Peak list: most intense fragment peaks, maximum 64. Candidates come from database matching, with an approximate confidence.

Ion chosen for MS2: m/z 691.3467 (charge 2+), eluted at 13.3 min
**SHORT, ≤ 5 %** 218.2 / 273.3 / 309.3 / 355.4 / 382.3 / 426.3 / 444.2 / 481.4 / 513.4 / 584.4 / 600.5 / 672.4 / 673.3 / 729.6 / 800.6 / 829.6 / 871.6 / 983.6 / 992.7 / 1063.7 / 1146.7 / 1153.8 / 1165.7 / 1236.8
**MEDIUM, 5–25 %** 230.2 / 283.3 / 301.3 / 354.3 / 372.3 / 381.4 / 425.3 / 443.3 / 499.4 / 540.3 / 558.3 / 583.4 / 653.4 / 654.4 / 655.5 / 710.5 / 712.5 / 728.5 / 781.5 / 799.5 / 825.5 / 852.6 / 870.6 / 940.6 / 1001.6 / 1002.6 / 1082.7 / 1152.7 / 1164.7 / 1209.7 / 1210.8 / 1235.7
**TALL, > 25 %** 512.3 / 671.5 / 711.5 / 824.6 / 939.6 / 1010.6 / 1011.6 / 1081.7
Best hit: TAGAAADLGAAMYAK [secure]
PTMs: none
Chemical formula: C59H96N16O20S
Explained intensity: 97%
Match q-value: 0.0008
Observed mass: 1380.679 Da
Stretches of unproven order: T1-A2
Fragment matches: 218.2 is y2, 230.2 is b3, 273.3 is a4, 283.3 is b4-H2O, 301.3 is b4, 354.3 is b5-H2O, 355.4 is b5-H2O isotope, 372.3 is b5, 381.4 is y3, 382.3 is y3 isotope, 425.3 is b6-H2O, 443.3 is b6, 444.2 is b6 isotope, 512.3 is y4, 513.4 is y4 isotope, 540.3 is b7-H2O, 558.3 is b7, 583.4 is y5, 584.4 is y5 isotope, 653.4 is b8-H2O, 654.4 is y6, 655.5 is y6 isotope, 671.5 is b8, 672.4 is b8 isotope, 710.5 is b9-H2O, 711.5 is y7, 712.5 is y7 isotope, 728.5 is b9, 729.6 is b9 isotope, 781.5 is b10-H2O, 799.5 is b10, 800.6 is b10 isotope, 824.6 is y8, 825.5 is y8 isotope, 852.6 is b11-H2O, 870.6 is b11, 871.6 is b11 isotope, 939.6 is y9, 940.6 is y9 isotope, 983.6 is b12-H2O, 992.7 is y10-H2O, 1001.6 is b12, 1002.6 is b12 isotope, 1010.6 is y10, 1011.6 is y10 isotope, 1063.7 is y11-H2O, 1081.7 is y11, 1082.7 is y11 isotope, 1146.7 is b13-H2O, 1152.7 is y12, 1153.8 is y12 isotope, 1164.7 is b13, 1165.7 is b13 isotope, 1209.7 is y13, 1210.8 is y13 isotope, 1235.7 is b14, 1236.8 is b14 isotope

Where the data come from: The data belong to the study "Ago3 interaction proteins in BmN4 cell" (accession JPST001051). Derived from Bombyx mori. Sample conditions: strain: BmN4; material: cell lysate; extract: anti-Ago3 immunoprecipitate. Enzymatic digestion was performed using trypsin. Fragmentation by CID; spectra measured on LTQ Orbitrap Velos. Fragment masses are of low resolution, good to about 0.5 m/z.